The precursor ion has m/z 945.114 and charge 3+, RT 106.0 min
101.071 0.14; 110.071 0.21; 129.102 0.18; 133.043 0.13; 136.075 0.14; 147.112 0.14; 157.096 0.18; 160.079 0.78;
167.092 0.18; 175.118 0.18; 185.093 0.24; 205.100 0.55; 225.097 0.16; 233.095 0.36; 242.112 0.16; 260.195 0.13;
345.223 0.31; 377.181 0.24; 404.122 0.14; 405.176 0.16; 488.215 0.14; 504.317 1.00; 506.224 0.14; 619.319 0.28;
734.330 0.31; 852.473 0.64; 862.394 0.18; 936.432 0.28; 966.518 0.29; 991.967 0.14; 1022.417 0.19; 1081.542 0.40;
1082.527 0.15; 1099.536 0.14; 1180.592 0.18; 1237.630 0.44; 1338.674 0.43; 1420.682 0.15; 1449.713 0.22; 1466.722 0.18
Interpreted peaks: 101.071 is Q immonium; 110.071 is H immonium; 129.102 is y1-18; 133.043 is C(cam) immonium; 136.075 is Y immonium; 147.112 is y1; 157.096 is internal-GV; 185.093 is internal-PS; 205.100 is a2; 233.095 is b2; 242.112 is internal-PSG; 260.195 is y2; 404.122 is internal-DQC[Carbamidomethyl]; 405.176 is internal-PSGY; 504.317 is y4; 506.224 is internal-PSGYT; 619.319 is y11^2; 852.473 is y7; 966.518 is y8; 991.967 is y17^2; 1081.542 is y9; 1180.592 is y10; 1237.630 is y11; 1338.674 is y12; 1449.713 is y13-17; 1466.722 is y13
Top candidate: MTPSGYTLDQC[Carbamidomethyl]IQTGVDNPGH[Carbamidomethyl]PFIK
Assignment confidence: 0.70
Runners-up: another sequence or form [0.30]

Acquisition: Source species: Mus musculus. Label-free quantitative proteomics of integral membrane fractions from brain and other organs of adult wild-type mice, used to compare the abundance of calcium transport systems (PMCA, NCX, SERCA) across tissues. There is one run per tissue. The sample: genotype: wild type; material: heart; extract: integral membrane fraction (carbonate-extracted); time: adult. The sample was digested using trypsin.